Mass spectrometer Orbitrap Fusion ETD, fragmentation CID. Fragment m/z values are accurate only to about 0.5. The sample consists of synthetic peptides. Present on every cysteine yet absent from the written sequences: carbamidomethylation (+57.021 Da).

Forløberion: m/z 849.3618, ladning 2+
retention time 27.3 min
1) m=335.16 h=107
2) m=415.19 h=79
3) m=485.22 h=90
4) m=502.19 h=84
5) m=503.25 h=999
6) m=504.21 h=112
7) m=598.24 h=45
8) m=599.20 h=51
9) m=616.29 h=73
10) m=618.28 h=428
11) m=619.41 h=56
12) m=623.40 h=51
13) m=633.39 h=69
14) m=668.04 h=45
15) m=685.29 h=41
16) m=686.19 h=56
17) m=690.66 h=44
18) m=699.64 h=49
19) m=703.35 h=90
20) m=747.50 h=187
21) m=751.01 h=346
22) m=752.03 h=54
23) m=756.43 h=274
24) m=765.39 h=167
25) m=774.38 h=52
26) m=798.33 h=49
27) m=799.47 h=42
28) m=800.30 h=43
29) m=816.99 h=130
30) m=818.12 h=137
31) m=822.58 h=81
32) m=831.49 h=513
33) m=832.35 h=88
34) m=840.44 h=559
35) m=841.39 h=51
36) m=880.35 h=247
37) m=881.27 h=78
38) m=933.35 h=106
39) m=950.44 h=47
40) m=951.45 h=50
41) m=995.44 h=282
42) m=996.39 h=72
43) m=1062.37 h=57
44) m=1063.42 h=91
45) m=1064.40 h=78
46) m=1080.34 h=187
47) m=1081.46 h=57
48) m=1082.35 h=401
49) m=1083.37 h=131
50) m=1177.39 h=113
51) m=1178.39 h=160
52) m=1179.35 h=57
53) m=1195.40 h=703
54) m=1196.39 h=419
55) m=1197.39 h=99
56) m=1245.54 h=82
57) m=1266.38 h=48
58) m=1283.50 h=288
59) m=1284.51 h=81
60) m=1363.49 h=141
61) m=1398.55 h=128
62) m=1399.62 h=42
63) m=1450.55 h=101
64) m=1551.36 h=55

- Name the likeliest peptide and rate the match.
  ADLDSNSDDFDPASTK
How sure: 0.99

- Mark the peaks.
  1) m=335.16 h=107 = y3+
2) m=415.19 h=79 = b4+
3) m=485.22 h=90 = y5-H2O+
4) m=502.19 h=84 = b5+
5) m=503.25 h=999 = y5+
6) m=504.21 h=112 = y5+ isotope
7) m=598.24 h=45 = b6-H2O+
8) m=599.20 h=51 = b6-NH3+
9) m=616.29 h=73 = b6+
10) m=618.28 h=428 = y6+
11) m=619.41 h=56 = y6+ isotope
12) m=623.40 h=51 = n/a
13) m=633.39 h=69 = y12-H2O++
14) m=668.04 h=45 = n/a
15) m=685.29 h=41 = b7-H2O+
16) m=686.19 h=56 = b7-NH3+
17) m=690.66 h=44 = n/a
18) m=699.64 h=49 = n/a
19) m=703.35 h=90 = b7+
20) m=747.50 h=187 = n/a
21) m=751.01 h=346 = n/a
22) m=752.03 h=54 = n/a
23) m=756.43 h=274 = y14++
24) m=765.39 h=167 = y7+
25) m=774.38 h=52 = n/a
26) m=798.33 h=49 = n/a
27) m=799.47 h=42 = n/a
28) m=800.30 h=43 = b8-H2O+
29) m=816.99 h=130 = n/a
30) m=818.12 h=137 = n/a
31) m=822.58 h=81 = n/a
32) m=831.49 h=513 = n/a
33) m=832.35 h=88 = n/a
34) m=840.44 h=559 = precursor-H2O++
35) m=841.39 h=51 = n/a
36) m=880.35 h=247 = y8+
37) m=881.27 h=78 = y8+ isotope
38) m=933.35 h=106 = b9+
39) m=950.44 h=47 = n/a
40) m=951.45 h=50 = n/a
41) m=995.44 h=282 = y9+
42) m=996.39 h=72 = y9+ isotope
43) m=1062.37 h=57 = b10-H2O+
44) m=1063.42 h=91 = b10-NH3+
45) m=1064.40 h=78 = n/a
46) m=1080.34 h=187 = b10+
47) m=1081.46 h=57 = b10+ isotope
48) m=1082.35 h=401 = y10+
49) m=1083.37 h=131 = y10+ isotope
50) m=1177.39 h=113 = b11-H2O+
51) m=1178.39 h=160 = b11-NH3+
52) m=1179.35 h=57 = b11-NH3+ isotope
53) m=1195.40 h=703 = b11+
54) m=1196.39 h=419 = n/a
55) m=1197.39 h=99 = n/a
56) m=1245.54 h=82 = n/a
57) m=1266.38 h=48 = n/a
58) m=1283.50 h=288 = y12+
59) m=1284.51 h=81 = y12+ isotope
60) m=1363.49 h=141 = b13+
61) m=1398.55 h=128 = y13+
62) m=1399.62 h=42 = y13+ isotope
63) m=1450.55 h=101 = b14+
64) m=1551.36 h=55 = n/a

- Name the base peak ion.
  The m/z 503.25 peak is y5+, meaning the last 5 residues (PASTK), charge 1+.